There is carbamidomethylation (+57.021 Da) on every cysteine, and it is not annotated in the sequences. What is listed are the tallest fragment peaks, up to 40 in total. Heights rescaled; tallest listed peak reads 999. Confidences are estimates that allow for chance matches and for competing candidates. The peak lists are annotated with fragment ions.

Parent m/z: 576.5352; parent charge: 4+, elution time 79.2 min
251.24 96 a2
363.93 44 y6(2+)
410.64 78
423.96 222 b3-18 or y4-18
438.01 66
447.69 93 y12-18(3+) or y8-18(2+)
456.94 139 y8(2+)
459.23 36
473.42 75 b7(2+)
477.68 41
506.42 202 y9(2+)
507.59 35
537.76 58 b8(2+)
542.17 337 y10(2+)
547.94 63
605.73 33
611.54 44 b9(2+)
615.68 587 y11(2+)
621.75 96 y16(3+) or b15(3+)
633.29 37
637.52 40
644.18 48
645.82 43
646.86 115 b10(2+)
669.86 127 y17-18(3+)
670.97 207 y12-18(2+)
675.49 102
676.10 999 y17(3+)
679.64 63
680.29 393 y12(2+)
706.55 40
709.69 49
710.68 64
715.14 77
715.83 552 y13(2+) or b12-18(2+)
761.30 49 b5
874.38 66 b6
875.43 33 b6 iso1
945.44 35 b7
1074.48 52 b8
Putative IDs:
1. DYYRYLAEFAVGEKRQHSA - very high
Mods: none
Elemental formula: C104H151N29O31
Bond coverage: 9 of 18
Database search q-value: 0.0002
Protein: Checkpoint signal transducer rad24 (rad24, P42656)
Position in protein: 129-147
Taxon: Schizosaccharomyces pombe
Stretches of unproven order: D1-Y2, Y3-Y5, G12-E13, K14-A19

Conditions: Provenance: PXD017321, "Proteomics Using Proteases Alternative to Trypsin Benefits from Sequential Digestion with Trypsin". Sample origin: Schizosaccharomyces pombe OY26. The sample: strain: oy26; material: whole cell lysate; extract: in-gel digest with AspN. Enzyme used for proteolysis: Asp-N. Acquisition: CID on LTQ Orbitrap Elite. Low-resolution MS/MS; allow 0.5 m/z on fragment masses.